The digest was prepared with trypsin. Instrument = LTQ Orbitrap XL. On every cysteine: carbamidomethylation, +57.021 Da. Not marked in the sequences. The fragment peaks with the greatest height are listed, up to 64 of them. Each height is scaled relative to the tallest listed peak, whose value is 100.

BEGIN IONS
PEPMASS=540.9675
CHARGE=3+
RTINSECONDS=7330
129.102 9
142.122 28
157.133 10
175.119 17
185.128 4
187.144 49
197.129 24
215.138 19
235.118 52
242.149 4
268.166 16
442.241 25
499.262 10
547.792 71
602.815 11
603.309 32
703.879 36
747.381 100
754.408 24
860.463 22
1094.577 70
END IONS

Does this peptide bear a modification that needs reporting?
No, none.

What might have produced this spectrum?
- LTAIQPHLPESMKR | secure, 99%

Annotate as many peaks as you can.
175.119: y1 +R; 747.381: y6; 860.463: y7 +L; 499.262: y8++ +H; 1094.577: y9 +P; 547.792: y9++; 703.879: y12++ +AIQ; 754.408: y13++ +T; 215.138: b2 +LT; 602.815: y10-H2O++; 603.309: y10-NH3++; 197.129: b2-H2O; 268.166: b3-H2O; 187.144: a2; 157.133: internal AI-CO; 185.128: internal AI; 235.118: internal PH; 242.149: internal IQ